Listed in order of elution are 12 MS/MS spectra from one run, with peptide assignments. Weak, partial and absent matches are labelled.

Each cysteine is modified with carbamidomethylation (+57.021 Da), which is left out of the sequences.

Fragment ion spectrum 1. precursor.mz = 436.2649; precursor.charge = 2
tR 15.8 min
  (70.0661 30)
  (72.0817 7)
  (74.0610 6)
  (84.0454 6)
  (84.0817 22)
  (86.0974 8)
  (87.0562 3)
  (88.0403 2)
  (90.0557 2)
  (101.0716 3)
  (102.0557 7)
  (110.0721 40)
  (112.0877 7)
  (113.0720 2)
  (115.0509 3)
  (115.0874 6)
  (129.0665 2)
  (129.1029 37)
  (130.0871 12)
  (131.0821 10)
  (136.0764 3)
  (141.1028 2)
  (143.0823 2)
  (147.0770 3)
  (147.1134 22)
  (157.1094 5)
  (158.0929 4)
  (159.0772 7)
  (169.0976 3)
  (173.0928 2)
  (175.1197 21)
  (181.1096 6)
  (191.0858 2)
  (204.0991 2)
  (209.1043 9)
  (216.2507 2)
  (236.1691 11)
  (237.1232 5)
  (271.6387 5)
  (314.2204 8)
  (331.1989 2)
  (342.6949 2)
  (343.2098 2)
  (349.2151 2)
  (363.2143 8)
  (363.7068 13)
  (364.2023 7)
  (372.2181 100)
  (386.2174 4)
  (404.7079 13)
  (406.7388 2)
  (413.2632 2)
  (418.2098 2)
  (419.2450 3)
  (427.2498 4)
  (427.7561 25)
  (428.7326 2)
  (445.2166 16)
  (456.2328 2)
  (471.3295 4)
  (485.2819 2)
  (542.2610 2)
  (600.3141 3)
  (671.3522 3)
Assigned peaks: none
Interpretation: unknown

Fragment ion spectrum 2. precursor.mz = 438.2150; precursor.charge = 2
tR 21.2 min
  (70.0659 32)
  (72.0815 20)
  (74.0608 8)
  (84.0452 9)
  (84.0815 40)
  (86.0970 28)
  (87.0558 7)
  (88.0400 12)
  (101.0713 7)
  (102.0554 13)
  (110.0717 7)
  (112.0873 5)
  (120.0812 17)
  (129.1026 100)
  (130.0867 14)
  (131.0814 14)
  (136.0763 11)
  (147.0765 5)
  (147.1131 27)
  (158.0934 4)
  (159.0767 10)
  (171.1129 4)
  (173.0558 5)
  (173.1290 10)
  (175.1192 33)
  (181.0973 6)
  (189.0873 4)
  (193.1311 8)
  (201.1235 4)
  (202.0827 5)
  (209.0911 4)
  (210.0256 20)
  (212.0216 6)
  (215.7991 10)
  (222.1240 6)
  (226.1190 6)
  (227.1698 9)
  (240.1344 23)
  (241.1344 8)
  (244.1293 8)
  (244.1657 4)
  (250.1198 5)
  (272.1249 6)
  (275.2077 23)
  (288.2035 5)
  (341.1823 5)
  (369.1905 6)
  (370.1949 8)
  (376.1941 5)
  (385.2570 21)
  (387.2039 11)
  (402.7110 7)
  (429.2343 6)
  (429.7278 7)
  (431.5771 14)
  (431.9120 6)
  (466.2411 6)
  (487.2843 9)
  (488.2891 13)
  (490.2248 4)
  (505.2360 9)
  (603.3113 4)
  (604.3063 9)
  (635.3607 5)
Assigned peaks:
  175.1192 y1 +R
  376.1941 y4 +GGS
  505.2360 y5 +E
  604.3063 y6 +V
  173.0558 b2 +DG
  272.1249 b3 +V
  158.0934 y1-NH3
  88.0400 a1
  244.1293 a3
  72.0815 imm V
  84.0452 imm E-H2O
  102.0554 imm E
  112.0873 imm R-NH3
Interpretation: DGVVEGGSR
Confidence: moderate, 80%
Alternatives: another sequence or form, very weak, 20%

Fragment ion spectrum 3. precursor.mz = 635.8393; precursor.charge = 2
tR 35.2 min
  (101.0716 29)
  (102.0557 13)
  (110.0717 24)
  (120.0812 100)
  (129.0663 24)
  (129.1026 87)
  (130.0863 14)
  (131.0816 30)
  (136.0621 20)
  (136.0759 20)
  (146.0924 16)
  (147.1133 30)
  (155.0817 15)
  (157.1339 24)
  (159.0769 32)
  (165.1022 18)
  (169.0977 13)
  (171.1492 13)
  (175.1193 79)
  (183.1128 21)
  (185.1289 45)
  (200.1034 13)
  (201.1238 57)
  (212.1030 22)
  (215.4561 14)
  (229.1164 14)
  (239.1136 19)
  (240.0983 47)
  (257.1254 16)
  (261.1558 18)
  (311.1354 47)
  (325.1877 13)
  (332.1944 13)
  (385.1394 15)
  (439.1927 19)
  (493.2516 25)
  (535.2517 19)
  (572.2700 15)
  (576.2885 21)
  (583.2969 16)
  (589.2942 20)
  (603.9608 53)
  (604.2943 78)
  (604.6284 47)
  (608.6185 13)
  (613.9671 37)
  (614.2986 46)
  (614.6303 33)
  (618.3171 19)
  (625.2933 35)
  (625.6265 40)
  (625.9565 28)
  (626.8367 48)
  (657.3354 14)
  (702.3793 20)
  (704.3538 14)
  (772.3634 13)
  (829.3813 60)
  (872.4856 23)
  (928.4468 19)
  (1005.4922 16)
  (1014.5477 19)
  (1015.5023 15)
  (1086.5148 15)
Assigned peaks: none
Interpretation: no confident match

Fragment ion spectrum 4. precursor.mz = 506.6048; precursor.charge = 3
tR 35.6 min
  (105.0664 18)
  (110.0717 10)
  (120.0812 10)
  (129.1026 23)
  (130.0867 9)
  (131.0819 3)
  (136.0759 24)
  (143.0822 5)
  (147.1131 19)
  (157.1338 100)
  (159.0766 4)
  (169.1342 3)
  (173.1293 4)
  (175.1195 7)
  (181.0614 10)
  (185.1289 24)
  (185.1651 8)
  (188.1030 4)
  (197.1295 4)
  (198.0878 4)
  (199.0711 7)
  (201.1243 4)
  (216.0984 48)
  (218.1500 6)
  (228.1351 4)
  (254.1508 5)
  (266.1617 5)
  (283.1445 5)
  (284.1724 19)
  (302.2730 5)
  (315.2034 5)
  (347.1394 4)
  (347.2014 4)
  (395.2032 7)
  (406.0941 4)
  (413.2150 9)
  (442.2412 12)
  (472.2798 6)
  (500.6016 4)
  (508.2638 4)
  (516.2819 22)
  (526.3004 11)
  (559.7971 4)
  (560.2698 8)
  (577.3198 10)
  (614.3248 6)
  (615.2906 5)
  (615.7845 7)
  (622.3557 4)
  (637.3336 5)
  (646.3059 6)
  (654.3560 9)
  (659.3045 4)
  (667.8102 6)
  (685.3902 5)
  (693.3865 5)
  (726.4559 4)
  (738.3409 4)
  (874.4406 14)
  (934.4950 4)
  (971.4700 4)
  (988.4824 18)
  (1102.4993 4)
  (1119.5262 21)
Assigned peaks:
  147.1131 y1 +K
  934.4950 y8
  516.2819 y9 2+ +P
  559.7971 y10 2+ +S
  129.1026 y1-H2O
  130.0867 y1-NH3
  738.3409 b8-H2O
  500.6016 prec-H2O 3+
Interpretation: QGITSPGDVM[Oxidation]QLKK
Confidence: moderate, 80%
Alternatives: another sequence or form, very weak, 20%
Looks chimeric with: AISQMNGYQIEHK [z=3] - b2 185.1289, y2 284.1724, y3 413.2150, y4 526.3004, y5 654.3560, y7 874.4406, y8 988.4824, y9 1119.5262

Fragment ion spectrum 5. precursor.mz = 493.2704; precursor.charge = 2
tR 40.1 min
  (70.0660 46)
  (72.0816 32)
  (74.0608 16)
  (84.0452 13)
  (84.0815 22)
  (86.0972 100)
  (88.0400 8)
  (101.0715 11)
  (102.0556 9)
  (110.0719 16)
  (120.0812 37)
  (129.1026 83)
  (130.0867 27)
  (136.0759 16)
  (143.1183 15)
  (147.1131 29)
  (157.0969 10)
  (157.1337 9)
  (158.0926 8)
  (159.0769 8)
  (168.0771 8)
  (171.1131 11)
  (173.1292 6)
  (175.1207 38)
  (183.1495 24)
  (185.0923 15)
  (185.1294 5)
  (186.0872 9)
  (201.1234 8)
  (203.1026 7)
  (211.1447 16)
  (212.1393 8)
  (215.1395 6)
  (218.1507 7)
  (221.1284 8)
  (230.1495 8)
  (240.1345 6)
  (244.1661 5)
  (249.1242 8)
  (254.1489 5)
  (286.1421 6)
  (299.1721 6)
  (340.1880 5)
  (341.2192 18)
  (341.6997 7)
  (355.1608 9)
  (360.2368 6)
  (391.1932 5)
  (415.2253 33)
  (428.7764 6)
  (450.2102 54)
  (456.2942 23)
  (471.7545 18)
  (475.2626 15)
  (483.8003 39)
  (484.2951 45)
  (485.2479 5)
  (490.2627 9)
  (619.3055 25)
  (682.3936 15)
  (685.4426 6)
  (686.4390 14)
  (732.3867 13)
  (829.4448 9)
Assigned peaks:
  175.1207 y1 +R
  391.1932 y3 +SE
  490.2627 y4 +V
  619.3055 y5 +E
  732.3867 y6 +L
  829.4448 y7 +P
  415.2253 y7 2+
  157.0969 b2 +GV
  254.1489 b3 +P
  158.0926 y1-NH3
  129.1026 a2
  340.1880 internal PLE
  70.0660 imm P
  72.0816 imm V
  84.0452 imm E-H2O
  86.0972 imm L/I
  102.0556 imm E
Interpretation: GVPLEVSER
Confidence: strong, 85%
Alternatives: another sequence or form, very weak, 15%
Residues whose order the peaks leave open: G1-V2, S7-E8

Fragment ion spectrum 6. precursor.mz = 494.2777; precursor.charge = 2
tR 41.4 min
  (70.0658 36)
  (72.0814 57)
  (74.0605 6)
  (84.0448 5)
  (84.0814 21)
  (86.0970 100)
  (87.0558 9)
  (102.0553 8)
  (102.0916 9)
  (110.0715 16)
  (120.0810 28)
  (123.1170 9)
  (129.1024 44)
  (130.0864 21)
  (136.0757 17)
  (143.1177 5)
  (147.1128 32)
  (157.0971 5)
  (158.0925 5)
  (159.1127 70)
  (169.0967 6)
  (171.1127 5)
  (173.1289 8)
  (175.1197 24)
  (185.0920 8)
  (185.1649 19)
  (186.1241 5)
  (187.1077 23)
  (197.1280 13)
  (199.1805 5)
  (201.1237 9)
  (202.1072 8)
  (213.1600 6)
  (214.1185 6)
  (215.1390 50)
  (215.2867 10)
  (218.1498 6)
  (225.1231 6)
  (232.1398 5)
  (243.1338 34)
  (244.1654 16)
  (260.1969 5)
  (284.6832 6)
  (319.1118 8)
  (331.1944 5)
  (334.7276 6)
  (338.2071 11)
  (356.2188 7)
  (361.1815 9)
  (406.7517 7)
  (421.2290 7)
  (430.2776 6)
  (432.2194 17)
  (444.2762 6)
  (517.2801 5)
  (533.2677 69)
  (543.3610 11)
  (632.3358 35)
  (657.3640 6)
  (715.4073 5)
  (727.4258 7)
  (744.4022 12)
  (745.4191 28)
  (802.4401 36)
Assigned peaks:
  175.1197 y1 +R
  361.1815 y3 +GE
  432.2194 y4 +A
  533.2677 y5 +T
  632.3358 y6 +V
  745.4191 y7 +L
  243.1338 b2 +EL
  356.2188 b3 +L
  158.0925 y1-NH3
  225.1231 b2-H2O
  338.2071 b3-H2O
  102.0553 a1
  215.1390 a2
  173.1289 internal VT-CO
  185.1649 internal LV-CO
  201.1237 internal VT
  213.1600 internal LV
  72.0814 imm V
  74.0605 imm T
  84.0448 imm E-H2O
  86.0970 imm L/I
Interpretation: ELLVTAGER
Confidence: strong, 95%
Residues whose order the peaks leave open: E1-L2, G7-E8

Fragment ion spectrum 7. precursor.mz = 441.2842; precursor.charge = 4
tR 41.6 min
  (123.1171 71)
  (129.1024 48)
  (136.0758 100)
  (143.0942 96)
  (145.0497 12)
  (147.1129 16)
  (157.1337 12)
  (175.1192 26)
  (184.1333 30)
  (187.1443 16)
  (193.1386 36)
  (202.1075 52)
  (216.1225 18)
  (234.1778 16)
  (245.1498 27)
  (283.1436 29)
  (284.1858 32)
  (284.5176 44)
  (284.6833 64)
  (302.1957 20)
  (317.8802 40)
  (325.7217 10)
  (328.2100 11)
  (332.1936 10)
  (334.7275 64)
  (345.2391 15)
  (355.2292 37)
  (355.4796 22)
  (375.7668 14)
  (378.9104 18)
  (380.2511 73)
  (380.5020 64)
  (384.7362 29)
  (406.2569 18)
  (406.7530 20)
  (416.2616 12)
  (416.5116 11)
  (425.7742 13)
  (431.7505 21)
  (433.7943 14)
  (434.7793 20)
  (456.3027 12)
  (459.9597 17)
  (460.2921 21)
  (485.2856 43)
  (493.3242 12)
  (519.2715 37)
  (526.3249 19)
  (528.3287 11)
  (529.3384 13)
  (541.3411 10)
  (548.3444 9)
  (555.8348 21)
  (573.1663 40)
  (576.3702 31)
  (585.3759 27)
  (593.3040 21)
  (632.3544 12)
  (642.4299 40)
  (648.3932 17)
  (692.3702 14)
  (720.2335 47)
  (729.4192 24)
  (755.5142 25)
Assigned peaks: none
Interpretation: not identified

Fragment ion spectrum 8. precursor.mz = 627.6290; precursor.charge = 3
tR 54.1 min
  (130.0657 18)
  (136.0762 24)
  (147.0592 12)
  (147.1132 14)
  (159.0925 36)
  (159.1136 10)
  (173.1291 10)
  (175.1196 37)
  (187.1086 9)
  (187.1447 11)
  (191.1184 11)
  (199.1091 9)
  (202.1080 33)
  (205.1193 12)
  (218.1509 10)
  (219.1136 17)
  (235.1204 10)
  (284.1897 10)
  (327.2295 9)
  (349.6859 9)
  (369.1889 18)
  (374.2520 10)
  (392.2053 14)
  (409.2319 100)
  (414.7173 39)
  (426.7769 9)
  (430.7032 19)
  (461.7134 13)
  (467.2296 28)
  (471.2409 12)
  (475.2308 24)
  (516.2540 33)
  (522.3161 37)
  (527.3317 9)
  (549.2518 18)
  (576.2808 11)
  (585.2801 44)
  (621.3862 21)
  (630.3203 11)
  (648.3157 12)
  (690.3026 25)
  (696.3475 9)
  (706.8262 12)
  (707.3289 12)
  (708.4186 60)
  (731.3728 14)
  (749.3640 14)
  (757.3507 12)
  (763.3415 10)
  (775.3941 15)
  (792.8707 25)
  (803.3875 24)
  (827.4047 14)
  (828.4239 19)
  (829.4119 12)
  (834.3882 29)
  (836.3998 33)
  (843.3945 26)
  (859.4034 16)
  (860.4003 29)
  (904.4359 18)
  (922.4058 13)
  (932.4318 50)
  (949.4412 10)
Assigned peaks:
  147.1132 y1 +K
  218.1509 y2 +A
  549.2518 y5 +SDE
  648.3157 y6 +V
  749.3640 y7 +T
  836.3998 y8 +S
  187.1086 b2 +VS
  471.2409 b4 +FH
  696.3475 b6 +PQ
  859.4034 b7 +Y
  630.3203 y6-H2O
  159.1136 a2
  136.0762 imm Y
  159.0925 imm W
Interpretation: VSFHPQYWSTVSDEAK
Confidence: strong, 90%
Residues whose order the peaks leave open: V1-S2, F3-H4, P5-Q6, S12-E14

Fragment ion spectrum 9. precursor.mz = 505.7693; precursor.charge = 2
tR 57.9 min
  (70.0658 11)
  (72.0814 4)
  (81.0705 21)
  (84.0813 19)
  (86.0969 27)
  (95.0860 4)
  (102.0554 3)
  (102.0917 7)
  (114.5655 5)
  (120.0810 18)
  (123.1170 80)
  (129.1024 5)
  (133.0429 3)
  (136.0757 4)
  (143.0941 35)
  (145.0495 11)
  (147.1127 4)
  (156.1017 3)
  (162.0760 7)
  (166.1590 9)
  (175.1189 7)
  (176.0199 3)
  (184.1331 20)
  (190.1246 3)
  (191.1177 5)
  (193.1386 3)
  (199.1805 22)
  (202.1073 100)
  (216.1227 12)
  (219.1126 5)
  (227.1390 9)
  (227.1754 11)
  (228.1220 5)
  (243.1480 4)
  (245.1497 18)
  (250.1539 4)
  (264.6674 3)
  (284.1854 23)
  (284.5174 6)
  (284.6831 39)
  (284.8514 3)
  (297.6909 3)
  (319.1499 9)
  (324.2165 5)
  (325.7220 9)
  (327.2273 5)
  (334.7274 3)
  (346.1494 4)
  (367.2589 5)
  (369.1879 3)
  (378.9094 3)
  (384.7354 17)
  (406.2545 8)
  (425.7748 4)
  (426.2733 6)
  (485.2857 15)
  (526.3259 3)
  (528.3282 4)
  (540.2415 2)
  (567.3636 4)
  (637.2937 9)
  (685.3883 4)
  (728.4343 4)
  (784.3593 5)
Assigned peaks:
  175.1189 y1 +R
  540.2415 y4 +SYD
  637.2937 y5 +P
  319.1499 y5 2+
  784.3593 y6 +F
  227.1754 b2 +LI
  199.1805 a2
  70.0658 imm P
  86.0969 imm L/I
  120.0810 imm F
  136.0757 imm Y
Interpretation: LIFPSYDR
Confidence: weak, 50%
Alternatives: another sequence or form, weak, 50%

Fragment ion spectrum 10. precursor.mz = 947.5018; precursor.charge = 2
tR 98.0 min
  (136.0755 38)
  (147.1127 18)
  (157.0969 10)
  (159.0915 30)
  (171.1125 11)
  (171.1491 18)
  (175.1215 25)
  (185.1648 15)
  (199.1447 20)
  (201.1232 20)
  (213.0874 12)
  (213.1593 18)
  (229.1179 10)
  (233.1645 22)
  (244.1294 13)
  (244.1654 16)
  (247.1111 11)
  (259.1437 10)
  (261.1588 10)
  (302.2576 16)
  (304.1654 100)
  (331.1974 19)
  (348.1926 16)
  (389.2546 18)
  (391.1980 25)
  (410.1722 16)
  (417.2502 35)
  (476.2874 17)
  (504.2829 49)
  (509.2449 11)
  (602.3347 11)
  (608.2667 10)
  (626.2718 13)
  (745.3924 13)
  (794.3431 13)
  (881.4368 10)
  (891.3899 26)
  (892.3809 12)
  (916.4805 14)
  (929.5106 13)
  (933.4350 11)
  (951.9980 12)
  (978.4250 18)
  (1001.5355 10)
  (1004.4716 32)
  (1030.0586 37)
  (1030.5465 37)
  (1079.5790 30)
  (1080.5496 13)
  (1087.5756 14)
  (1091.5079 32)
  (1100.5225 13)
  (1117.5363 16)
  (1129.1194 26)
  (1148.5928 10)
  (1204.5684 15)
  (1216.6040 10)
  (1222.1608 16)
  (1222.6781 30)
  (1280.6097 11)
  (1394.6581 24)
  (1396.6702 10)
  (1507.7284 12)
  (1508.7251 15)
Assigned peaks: none
Interpretation: no peptide assigned

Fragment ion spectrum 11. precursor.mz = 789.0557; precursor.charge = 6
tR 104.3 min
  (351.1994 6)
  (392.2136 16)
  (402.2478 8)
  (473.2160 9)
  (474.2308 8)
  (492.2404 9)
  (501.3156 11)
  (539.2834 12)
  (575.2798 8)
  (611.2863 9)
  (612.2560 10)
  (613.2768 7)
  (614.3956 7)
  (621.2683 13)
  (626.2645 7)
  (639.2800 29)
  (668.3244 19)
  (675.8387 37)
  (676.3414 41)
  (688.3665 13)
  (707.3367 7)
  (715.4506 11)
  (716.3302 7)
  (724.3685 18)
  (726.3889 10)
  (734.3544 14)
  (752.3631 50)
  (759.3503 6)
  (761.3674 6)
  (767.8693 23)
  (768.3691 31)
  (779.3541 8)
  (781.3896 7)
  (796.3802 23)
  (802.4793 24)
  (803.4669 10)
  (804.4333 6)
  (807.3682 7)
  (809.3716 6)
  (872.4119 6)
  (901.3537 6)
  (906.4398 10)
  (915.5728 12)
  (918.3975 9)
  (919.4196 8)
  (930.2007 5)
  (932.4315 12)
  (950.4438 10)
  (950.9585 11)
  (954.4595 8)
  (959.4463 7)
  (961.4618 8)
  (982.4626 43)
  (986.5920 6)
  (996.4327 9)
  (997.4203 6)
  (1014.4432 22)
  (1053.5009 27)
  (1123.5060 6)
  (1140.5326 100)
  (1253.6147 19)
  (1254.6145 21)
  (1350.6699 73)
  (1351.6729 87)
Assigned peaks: none
Interpretation: no reliable match

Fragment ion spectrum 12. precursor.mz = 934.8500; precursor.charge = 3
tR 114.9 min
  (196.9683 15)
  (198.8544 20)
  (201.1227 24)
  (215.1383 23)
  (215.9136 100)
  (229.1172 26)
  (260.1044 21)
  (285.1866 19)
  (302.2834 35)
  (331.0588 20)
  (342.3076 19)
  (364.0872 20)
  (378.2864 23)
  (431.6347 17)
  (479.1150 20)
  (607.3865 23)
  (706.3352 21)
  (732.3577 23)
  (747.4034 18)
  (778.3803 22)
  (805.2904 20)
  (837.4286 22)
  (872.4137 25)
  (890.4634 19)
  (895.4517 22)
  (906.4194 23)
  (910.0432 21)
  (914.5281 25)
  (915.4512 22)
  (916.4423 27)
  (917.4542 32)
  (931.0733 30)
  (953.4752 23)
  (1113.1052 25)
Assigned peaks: none
Interpretation: none found

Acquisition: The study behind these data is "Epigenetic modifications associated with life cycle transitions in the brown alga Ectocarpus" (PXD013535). Sample: Ectocarpus siliculosus. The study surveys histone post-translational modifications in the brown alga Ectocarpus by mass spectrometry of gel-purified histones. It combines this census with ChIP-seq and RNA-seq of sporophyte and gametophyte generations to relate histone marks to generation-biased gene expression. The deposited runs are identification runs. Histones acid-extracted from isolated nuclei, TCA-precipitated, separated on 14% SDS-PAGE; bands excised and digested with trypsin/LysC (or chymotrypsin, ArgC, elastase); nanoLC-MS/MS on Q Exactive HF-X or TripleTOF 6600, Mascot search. Conditions of this sample: strain: Ec32; material: histones from isolated nuclei; extract: acid-extracted histones, SDS-PAGE gel band, protease digest. Peptides were produced with trypsin as the protease. Fragmentation: HCD; instrument: Q Exactive HF-X.